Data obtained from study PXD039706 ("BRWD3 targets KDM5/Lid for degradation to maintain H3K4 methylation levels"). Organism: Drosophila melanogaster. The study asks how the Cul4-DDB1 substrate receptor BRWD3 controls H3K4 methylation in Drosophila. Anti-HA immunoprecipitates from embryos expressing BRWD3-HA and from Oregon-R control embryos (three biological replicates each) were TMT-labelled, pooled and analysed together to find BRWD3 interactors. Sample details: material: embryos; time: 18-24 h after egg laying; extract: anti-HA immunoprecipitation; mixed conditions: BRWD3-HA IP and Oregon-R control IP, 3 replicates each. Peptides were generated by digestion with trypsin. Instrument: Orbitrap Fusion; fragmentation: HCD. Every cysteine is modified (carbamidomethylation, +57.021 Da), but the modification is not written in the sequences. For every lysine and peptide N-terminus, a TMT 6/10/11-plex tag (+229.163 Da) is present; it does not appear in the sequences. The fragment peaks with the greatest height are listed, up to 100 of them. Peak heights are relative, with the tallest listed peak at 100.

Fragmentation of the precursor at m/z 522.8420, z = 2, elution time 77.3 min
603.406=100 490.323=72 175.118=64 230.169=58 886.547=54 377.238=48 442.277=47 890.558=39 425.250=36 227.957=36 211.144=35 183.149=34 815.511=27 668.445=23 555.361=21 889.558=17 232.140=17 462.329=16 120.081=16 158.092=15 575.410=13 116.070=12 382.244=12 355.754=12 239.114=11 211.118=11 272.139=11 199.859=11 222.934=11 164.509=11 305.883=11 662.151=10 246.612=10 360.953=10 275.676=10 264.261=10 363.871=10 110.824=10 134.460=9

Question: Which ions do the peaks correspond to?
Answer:
175.12	y1
232.14	y2
442.28	y4
555.36	y5
668.45	y6
377.24	b1
490.32	b2
603.41	b3
158.09	y1-NH3
425.25	y4-NH3
462.33	a2
575.41	a3
183.15	internal LP-CO
211.14	internal LP
120.08	imm F
230.17	whole tag

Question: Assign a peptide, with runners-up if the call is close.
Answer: FLLPIGR [strong]

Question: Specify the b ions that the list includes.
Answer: b1, b2 and b3.

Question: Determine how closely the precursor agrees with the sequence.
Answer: By calculation the m/z is 522.8420, which means an error of 0.0 ppm.

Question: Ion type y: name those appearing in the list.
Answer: y1, y2, y4, y5 and y6.